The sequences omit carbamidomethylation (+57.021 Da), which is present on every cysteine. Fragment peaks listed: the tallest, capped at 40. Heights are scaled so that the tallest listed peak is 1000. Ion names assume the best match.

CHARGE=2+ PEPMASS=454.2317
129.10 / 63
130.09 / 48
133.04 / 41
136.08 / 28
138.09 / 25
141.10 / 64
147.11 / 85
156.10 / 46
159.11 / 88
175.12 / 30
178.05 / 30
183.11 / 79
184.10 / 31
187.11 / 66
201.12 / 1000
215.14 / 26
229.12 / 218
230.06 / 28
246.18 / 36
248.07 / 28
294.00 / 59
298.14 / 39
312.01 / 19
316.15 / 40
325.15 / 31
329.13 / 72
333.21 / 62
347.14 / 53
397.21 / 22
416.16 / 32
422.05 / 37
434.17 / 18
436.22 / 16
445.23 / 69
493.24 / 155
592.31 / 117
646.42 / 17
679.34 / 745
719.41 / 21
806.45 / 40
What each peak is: 147.11 = y1 +K; 246.18 = y2 +V; 333.21 = y3 +S; 493.24 = y4 +C; 592.31 = y5 +V; 679.34 = y6 +S; 229.12 = b2 +DL; 316.15 = b3 +S; 129.10 = y1-H2O; 130.09 = y1-NH3; 298.14 = b3-H2O; 397.21 = b4-H2O; 201.12 = a2; 445.23 = precursor-H2O 2+; 159.11 = int SV-CO; 187.11 = int SV; 230.06 = int CS-H2O; 248.07 = int CS; 329.13 = int SVC-H2O; 347.14 = int SVC; 434.17 = int SVCS; 133.04 = Imm-C(cam)
Potential peptides:
1. DLSVCSVK: very high
Formula: C37H66N10O14S | Precursor mass error: +0.9 ppm | Neutral mass: 906.449 Da | Stretches of unproven order: D1-L2

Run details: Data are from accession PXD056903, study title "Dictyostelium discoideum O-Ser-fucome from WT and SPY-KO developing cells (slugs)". Sample: Dictyostelium discoideum. Recorded for this sample: strain: AX3; genotype: wild type; treatment: immunoprecipitation with anti-O-Ser-fucose antibody; extract: anti-FOS immunoprecipitate. Protein digestion was performed with trypsin. Spectra were recorded on Q Exactive Plus using HCD fragmentation.